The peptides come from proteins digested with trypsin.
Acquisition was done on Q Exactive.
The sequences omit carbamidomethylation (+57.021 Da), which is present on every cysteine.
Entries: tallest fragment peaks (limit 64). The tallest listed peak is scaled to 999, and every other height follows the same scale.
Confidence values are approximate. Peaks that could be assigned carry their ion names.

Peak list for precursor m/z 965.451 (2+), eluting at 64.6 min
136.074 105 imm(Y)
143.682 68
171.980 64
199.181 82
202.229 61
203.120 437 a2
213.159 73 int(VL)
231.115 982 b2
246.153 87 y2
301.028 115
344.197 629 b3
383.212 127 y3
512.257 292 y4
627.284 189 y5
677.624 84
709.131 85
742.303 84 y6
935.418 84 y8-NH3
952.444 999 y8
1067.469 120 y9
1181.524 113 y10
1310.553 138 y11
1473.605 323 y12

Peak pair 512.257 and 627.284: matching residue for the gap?
They sit 115.027 apart, and that matches aspartate (D) (residue mass 115.027).

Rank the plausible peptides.
MVLIYENDPLDDEHAR
Confidence in the match: confident

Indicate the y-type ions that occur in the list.
y2, y3, y4, y5, y6, y8, y9, y10, y11 and y12.

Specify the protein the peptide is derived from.
Uncharacterized protein (NITMOv2_2406, A0A0K2GCY4), residues 1 to 16.

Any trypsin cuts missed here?
No missed sites.

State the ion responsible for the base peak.
mz=952.444; ion=y8; description=the last 8 residues (PLDDEHAR), charge 1+